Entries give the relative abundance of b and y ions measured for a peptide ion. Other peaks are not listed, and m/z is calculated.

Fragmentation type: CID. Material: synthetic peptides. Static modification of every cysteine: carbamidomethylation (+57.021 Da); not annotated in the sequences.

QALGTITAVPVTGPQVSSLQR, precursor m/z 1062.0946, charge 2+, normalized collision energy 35
1) 584.340 = 20 b6
2) 590.326 = 20 y5
3) 756.425 = 20 b8
4) 855.493 = 80 b9
5) 914.505 = 30 y8
6) 962.547 = 10 y19++
7) 971.527 = 70 y9
8) 1072.575 = 70 y10
9) 1268.696 = 999 y12
10) 1367.764 = 110 y13
11) 1438.801 = 40 y14
12) 1539.849 = 60 y15

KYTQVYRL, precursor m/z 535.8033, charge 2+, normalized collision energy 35
1) 275.671 = 20 y4++
2) 288.203 = 50 y2
3) 292.166 = 180 b2
4) 339.700 = 20 y5++
5) 390.224 = 20 y6++
6) 393.213 = 50 b3
7) 451.266 = 240 y3
8) 470.256 = 330 b7++
9) 471.756 = 50 y7++
10) 521.272 = 40 b4
11) 550.335 = 190 y4
12) 620.340 = 50 b5
13) 678.393 = 250 y5
14) 779.441 = 999 y6
15) 783.404 = 30 b6
16) 942.504 = 869 y7

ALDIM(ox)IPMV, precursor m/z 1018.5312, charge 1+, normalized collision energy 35
1) 346.180 = 20 y3
2) 413.239 = 30 b4
3) 459.264 = 30 y4
4) 560.275 = 240 b5
5) 606.299 = 30 y5
6) 673.359 = 999 b6
7) 770.412 = 30 b7
8) 901.452 = 110 b8

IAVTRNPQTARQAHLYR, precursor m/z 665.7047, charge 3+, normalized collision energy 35
1) 284.197 = 20 b3
2) 294.666 = 20 y4++
3) 338.182 = 50 y2
4) 385.245 = 40 b4
5) 440.754 = 20 b8++
6) 451.266 = 70 y3
7) 472.265 = 20 y7++
8) 507.783 = 70 y8++
9) 526.796 = 10 b10++
10) 541.346 = 80 b5
11) 558.307 = 60 y9++
12) 588.325 = 210 y4
13) 604.847 = 180 b11++
14) 622.336 = 80 y10++
15) 655.389 = 120 b6
16) 659.362 = 60 y5
17) 668.876 = 20 b12++
18) 670.863 = 100 y11++
19) 704.394 = 190 b13++
20) 727.884 = 190 y12++
21) 752.441 = 20 b7
22) 772.924 = 549 b14++
23) 787.421 = 190 y6
24) 805.935 = 20 y13++
25) 829.466 = 340 b15++
26) 856.459 = 30 y14++
27) 880.500 = 70 b8
28) 905.993 = 30 y15++
29) 910.998 = 999 b16++
30) 941.511 = 10 y16++
31) 981.548 = 20 b9
32) 1052.585 = 20 b10

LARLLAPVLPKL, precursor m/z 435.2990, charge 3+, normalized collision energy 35
1) 235.670 = 10 y4++
2) 319.721 = 80 b6++
3) 333.731 = 999 y6++
4) 357.250 = 100 y3
5) 368.247 = 150 b7++
6) 369.250 = 70 y7++
7) 417.782 = 140 b8++
8) 470.334 = 120 y4
9) 474.324 = 100 b9++
10) 560.384 = 10 y10++
11) 567.398 = 30 b5
12) 569.402 = 60 y5
13) 638.435 = 390 b6
14) 666.455 = 120 y6
15) 737.492 = 10 y7
16) 834.556 = 20 b8

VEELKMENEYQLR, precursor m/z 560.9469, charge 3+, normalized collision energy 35
1) 229.118 = 100 b2
2) 358.161 = 20 b3
3) 416.262 = 40 y3
4) 471.245 = 20 b4
5) 551.758 = 50 b9++
6) 579.325 = 80 y4
7) 605.798 = 60 y9++
8) 662.340 = 70 y10++
9) 708.367 = 20 y5
10) 726.861 = 999 y11++
11) 791.383 = 220 y12++

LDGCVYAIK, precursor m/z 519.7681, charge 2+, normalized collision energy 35
1) 147.113 = 20 y1
2) 229.118 = 250 b2
3) 260.197 = 100 y2
4) 286.140 = 40 b3
5) 331.234 = 180 y3
6) 377.202 = 20 y6++
7) 405.713 = 50 y7++
8) 446.170 = 80 b4
9) 463.226 = 130 y8++
10) 494.297 = 370 y4
11) 545.239 = 60 b5
12) 593.366 = 300 y5
13) 708.302 = 60 b6
14) 753.396 = 130 y6
15) 779.339 = 100 b7
16) 810.418 = 999 y7
17) 892.423 = 230 b8
18) 925.445 = 509 y8

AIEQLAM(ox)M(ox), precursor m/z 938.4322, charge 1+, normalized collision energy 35
1) 313.089 = 350 y2
2) 314.171 = 20 b3
3) 384.126 = 440 y3
4) 442.230 = 90 b4
5) 497.210 = 440 y4
6) 555.314 = 340 b5
7) 625.268 = 380 y5
8) 626.351 = 599 b6
9) 754.311 = 310 y6
10) 773.386 = 999 b7
11) 867.395 = 10 y7